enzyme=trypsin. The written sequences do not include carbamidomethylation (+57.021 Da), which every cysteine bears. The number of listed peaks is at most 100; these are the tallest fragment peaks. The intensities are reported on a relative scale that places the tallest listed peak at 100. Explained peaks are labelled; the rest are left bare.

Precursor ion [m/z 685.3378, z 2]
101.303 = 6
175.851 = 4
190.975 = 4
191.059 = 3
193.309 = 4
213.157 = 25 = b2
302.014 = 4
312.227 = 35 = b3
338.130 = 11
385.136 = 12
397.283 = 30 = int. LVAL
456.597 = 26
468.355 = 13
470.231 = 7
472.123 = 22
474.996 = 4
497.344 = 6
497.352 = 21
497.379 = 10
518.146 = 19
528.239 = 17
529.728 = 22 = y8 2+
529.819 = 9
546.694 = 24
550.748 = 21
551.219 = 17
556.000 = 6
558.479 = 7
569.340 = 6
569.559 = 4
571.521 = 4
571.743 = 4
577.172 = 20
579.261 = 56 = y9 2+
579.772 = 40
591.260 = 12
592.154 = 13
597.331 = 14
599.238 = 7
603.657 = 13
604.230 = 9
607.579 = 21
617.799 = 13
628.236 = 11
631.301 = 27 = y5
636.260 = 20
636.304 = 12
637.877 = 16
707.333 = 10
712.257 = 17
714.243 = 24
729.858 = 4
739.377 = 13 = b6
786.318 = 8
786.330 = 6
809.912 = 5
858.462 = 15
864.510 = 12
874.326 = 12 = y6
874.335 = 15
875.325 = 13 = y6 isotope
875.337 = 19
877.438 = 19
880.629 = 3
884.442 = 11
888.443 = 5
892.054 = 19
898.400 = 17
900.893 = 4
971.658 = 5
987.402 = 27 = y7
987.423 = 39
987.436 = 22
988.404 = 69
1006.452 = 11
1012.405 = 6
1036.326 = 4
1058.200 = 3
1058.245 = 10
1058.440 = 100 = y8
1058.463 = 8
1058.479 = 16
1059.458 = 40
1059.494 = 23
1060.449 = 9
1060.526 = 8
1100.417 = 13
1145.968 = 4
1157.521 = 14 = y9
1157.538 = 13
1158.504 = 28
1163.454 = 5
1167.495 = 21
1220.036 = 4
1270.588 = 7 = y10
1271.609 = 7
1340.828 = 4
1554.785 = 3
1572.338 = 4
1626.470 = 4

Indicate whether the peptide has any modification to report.
Yes, the peptide is modified: phosphorylation on Y6.

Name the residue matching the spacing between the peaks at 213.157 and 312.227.
The separation is 99.070, consistent with valine (V) at residue mass 99.068.

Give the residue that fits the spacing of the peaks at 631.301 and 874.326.
For a gap of 243.025, the match is tyrosine (Y) with phosphorylation, with residue mass 243.030.

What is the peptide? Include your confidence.
VLVALY[+79.9663]EEPEK (98%)

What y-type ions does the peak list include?
y5, y6, y7, y8, y9 and y10.

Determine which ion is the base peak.
That peak, m/z 1058.440, is y8: the last 8 residues (ALYEEPEK), charge 1+.

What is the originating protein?
c-Myc-binding protein (MYCBP, Q99417), residues 30 to 40.

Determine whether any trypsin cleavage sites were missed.
None present.